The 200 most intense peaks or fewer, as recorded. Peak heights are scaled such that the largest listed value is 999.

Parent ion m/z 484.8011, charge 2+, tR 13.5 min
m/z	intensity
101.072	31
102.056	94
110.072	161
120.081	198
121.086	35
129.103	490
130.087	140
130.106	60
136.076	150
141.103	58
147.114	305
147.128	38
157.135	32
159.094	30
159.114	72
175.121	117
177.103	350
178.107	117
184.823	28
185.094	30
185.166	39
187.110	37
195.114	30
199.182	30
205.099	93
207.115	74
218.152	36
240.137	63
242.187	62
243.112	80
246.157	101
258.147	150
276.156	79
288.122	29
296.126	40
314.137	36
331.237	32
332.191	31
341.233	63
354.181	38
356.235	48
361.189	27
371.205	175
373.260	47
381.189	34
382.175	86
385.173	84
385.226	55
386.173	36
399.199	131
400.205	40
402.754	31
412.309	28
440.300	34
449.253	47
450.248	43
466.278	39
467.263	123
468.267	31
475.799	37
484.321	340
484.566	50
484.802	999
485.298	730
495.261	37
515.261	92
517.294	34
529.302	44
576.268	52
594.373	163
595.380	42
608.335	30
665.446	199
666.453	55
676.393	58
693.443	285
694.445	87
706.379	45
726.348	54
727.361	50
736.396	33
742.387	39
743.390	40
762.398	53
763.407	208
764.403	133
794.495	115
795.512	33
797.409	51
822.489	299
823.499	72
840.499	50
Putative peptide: ALRVPGVEK, near certain
Monoisotopic mass: 967.5815 Da
Mass error: +6.4 ppm
Intensity explained: 41%
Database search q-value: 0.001
Measured neutral mass: 967.588 Da
Specificity: one end was not made by the enzyme
Residues the ladder does not order: A1-R3, P5-G6
Peak labels: imm E (102.056); y1-H2O (129.103); y1-NH3 (130.087); y1-H2O 13C (130.106); y1 (147.114); a2 (157.135); y2-H2O (258.147); y2 (276.156); b3 (341.233); b4 (440.300); parent-H2O^2 (475.799); parent^2 (484.802); y5 (529.302); b6 (594.373); b6 13C (595.380); a7 (665.446); a7 13C (666.453); b7 (693.443); b7 13C (694.445); a8 (794.495); b8 (822.489); b8 13C (823.499)

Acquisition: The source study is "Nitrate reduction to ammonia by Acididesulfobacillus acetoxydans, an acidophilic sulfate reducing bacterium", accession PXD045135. The origin of the sample is Acididesulfobacillus acetoxydans. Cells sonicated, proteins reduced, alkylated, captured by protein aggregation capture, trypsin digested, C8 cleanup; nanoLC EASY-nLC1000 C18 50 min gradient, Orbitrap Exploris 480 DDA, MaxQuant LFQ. Recorded for this sample: strain: DSM 29876; material: cells; medium: anoxic basal medium with glycerol and yeast extract; time: mid-exponential phase; treatment: nitrate as electron acceptor (20 mM nitrate). Proteolysis: trypsin. Fragment spectra were generated by HCD and measured on Orbitrap Exploris 480.